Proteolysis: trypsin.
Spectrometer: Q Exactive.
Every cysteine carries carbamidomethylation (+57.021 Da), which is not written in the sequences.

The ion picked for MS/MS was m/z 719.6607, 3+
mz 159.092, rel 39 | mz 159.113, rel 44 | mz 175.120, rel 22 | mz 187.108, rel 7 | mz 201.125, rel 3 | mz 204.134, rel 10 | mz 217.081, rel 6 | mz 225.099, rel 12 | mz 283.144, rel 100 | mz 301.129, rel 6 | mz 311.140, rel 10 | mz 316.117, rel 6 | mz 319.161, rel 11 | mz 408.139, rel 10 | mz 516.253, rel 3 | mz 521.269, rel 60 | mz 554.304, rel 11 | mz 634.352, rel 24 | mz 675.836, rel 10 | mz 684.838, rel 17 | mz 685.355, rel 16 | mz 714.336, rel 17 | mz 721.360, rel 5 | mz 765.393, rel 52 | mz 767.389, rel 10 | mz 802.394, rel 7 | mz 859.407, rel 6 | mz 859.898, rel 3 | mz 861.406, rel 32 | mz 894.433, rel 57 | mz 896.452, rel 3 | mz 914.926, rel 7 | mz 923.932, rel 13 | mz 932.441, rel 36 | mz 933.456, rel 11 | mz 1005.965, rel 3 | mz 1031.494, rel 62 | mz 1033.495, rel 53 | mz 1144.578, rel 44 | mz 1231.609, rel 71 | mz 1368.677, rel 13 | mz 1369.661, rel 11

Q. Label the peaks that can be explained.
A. 175.120 -> y1 +R | 521.269 -> y5 | 634.352 -> y6 +I | 765.393 -> y7 +M | 894.433 -> y8 +E | 1031.494 -> y9 +H | 516.253 -> y9(2+) | 1144.578 -> y10 +L | 1231.609 -> y11 +S | 1368.677 -> y12 +H | 684.838 -> y12(2+) | 859.407 -> y15(2+) +DAY | 923.932 -> y16(2+) +E | 311.140 -> b2 +FY | 675.836 -> y12-18(2+) | 914.926 -> y16-18(2+) | 283.144 -> a2 | 201.125 -> internal SL | 225.099 -> internal HS | 301.129 -> internal YH | 316.117 -> internal EDA | 408.139 -> internal YED

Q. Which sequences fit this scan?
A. FYEDAYHSLHEMIGTSTR - confident, 99%

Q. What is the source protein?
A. (thale cress) hypothetical protein (AT9943_LOCUS23186, A0A7G2FN03), residues 247 to 264 (other genes whose proteins hold it: 3).

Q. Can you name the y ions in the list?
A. y1, y5, y6, y7, y8, y9, y10, y11, y12, y15 and y16.

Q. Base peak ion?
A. m/z 283.144 corresponds to a2, i.e. the first 2 residues (FY), charge 1+, minus CO.